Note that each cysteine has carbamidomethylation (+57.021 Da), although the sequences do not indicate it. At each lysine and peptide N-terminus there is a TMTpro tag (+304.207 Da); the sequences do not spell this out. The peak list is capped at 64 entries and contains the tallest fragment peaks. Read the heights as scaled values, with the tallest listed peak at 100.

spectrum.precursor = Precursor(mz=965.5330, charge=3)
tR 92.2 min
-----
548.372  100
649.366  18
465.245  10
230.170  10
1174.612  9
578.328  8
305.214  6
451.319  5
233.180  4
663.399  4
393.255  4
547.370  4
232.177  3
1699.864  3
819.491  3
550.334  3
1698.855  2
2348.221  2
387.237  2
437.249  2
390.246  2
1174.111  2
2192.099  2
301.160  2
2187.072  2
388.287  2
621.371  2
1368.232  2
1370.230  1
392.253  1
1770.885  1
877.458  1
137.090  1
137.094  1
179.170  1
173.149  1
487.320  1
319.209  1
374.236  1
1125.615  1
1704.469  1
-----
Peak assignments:
451.319: y1
548.372: y2
663.399: y3
819.491: y5
465.245: b1
578.328: b2
649.366: b3
877.458: b5
1174.111: b18++
437.249: a1
550.334: a2
621.371: a3
305.214: intact tag
Candidate peptides: {"CLAPMMSEVIRILQEGVDPK": 0.90}
Modified residues: only the fixed ones
Theoretical neutral mass: 2893.5725 Da
Error: +1.6 ppm
Share of listed intensity explained: 70%
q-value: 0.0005
Organism: Homo sapiens
Observed mass: 2893.577 Da

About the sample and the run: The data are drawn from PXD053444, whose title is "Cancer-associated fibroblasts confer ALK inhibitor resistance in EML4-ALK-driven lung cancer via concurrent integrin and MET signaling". Origin (species): Homo sapiens. The protein sample was treated with trypsin for digestion. Instrument and fragmentation method: Q Exactive, HCD.